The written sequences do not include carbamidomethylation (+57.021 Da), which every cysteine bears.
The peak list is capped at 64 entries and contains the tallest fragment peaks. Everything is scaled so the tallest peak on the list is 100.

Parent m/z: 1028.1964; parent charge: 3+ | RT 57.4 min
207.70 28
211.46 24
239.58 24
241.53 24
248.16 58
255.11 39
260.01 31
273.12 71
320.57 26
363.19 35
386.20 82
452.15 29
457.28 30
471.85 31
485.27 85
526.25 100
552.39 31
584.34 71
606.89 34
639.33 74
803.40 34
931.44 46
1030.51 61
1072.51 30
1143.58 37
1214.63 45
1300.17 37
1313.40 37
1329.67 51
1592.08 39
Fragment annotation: 248.16 -> y2+ +TK, 363.19 -> y3+ +D, 526.25 -> y4+ +Y, 639.33 -> y5+ +I, 931.44 -> y7+ +EY, 1030.51 -> y8+ +V, 1143.58 -> y9+ +L, 1214.63 -> y10+ +A, 273.12 -> b3+ +GSQ, 386.20 -> b4+ +L, 485.27 -> b5+ +V, 584.34 -> b6+ +V, 255.11 -> b3-H2O+, 457.28 -> a5+
Call: GSQLVVVPFNQGSVQDVNALVEYIYDTK (prob. 90%)
Formula: C139H216N34O45
Precursor mass error: +0.5 ppm
Share of listed intensity explained: 62%
Organism: Chaetomium thermophilum
Observed mass: 3081.567 Da

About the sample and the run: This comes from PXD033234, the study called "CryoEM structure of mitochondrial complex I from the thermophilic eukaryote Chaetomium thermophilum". Derived from Thermochaetoides thermophila. Sample details: material: purified mitochondrial complex I. Proteins were digested with trypsin. Spectra were acquired by HCD fragmentation; the instrument was Orbitrap Fusion Lumos.